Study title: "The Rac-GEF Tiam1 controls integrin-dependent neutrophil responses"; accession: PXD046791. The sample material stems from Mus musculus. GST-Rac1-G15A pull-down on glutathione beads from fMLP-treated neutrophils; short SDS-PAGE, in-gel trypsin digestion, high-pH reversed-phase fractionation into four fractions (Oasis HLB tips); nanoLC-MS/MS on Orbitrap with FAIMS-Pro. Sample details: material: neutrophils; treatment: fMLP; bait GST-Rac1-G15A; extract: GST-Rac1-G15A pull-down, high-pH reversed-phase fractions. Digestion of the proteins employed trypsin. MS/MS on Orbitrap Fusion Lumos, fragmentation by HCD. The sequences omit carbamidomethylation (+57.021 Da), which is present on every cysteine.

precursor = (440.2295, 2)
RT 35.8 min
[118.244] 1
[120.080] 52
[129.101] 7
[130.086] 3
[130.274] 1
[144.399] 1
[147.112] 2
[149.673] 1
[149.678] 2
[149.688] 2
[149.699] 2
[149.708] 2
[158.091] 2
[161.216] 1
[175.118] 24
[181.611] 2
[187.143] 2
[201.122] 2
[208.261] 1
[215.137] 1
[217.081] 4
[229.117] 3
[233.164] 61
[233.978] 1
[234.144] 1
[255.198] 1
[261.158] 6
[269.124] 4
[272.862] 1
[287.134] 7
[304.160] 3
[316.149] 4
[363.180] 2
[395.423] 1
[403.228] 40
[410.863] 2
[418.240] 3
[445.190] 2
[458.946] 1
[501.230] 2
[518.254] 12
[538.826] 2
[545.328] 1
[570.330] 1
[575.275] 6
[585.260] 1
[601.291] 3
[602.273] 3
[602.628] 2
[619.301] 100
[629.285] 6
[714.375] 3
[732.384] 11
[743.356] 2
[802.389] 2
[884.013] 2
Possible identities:
- FITDVER: secure, 98%
Modified residues: none | Theoretical neutral mass: 878.4498 Da | Mass error: -6.1 ppm | Explained intensity: 82% | Precursor neutral mass: 878.444 Da | Order taken from the database: none
Fragment annotation: [(619.30, "y5"), (233.16, "a2"), (120.08, "F immonium"), (403.23, "y3"), (175.12, "y1"), (518.25, "y4"), (732.38, "y6"), (287.13, "y2-NH3"), (261.16, "b2"), (217.08, "int TD"), (316.15, "int TDV"), (714.38, "y6-H2O"), (304.16, "y2"), (602.27, "y5-NH3"), (229.12, "int VE"), (601.29, "y5-H2O"), (158.09, "y1-NH3"), (201.12, "int VE-CO"), (445.19, "int TDVE"), (187.14, "int IT-CO"), (501.23, "y4-NH3"), (215.14, "int IT")]